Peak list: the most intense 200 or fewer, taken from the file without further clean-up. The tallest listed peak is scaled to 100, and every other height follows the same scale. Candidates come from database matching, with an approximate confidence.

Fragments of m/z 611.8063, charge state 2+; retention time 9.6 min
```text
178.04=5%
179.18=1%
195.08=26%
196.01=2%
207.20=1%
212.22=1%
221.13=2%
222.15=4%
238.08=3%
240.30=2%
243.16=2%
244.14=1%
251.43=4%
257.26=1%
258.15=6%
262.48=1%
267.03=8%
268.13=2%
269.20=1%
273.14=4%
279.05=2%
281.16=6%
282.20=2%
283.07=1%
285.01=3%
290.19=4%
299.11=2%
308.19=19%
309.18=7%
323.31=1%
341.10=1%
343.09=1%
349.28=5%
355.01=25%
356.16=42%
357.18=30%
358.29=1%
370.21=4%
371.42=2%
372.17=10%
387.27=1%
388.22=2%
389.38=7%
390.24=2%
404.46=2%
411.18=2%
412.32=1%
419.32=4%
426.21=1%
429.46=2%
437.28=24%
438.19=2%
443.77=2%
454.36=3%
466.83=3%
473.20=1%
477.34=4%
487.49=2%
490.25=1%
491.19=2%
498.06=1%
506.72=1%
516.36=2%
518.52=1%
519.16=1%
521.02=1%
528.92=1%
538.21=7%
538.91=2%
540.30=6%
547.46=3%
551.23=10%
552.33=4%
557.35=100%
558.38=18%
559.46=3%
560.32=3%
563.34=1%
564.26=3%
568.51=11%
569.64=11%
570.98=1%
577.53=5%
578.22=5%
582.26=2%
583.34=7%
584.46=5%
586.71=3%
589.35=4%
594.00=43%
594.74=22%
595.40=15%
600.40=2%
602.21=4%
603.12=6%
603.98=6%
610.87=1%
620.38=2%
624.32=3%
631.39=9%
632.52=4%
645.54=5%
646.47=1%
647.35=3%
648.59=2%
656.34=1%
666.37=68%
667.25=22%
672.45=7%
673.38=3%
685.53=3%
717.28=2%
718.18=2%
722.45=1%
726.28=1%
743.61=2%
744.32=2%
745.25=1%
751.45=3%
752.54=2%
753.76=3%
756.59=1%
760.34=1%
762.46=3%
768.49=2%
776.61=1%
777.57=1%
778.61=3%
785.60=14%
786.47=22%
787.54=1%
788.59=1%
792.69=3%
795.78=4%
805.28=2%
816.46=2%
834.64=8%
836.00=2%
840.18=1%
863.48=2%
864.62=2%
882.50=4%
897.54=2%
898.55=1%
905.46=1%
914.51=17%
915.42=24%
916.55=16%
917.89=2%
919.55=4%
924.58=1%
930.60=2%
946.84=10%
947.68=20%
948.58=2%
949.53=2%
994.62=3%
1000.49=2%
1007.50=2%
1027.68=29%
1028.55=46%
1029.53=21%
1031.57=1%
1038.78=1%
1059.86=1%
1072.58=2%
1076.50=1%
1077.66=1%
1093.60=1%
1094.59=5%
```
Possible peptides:
1. GHLENN(deam)PALEK, firm
PTMs: deamidation on N6 | Precursor mass error: -0.8 ppm | Share of listed intensity explained: 44% | Organism: Rattus norvegicus | Neutral mass: 1221.598 Da | Residues whose order the peaks leave open: G1-H2, P7-A8, L9-K11
Interpreted peaks:
389.38 y3
557.35 y5
672.45 y6
786.47 y7
915.42 y8
1028.55 y9
195.08 b2
308.19 b3
437.28 b4
551.23 b5
666.37 b6
258.15 y2-H2O
372.17 y3-NH3
540.30 y5-NH3
768.49 y7-H2O
897.54 y8-H2O
290.19 b3-H2O
419.32 b4-H2O
390.24 y3 M+1
438.19 b4 M+1
552.33 b5 M+1
558.38 y5 M+1
667.25 b6 M+1
673.38 y6 M+1
787.54 y7 M+1
898.55 y8-H2O M+1
916.55 y8 M+1
1029.53 y9 M+1

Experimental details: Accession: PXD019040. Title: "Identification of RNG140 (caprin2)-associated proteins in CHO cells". Taxon: Rattus norvegicus. Sample details: strain: CHO; material: cells; genotype: stable expression of RNG140-GFP; treatment: anti-GFP immunoprecipitation; extract: immunoprecipitate, in-gel trypsin digest. The proteins underwent trypsin digestion. Measurements were performed with LTQ Orbitrap Elite as the instrument. MS2 resolution: low (0.5 m/z tolerance).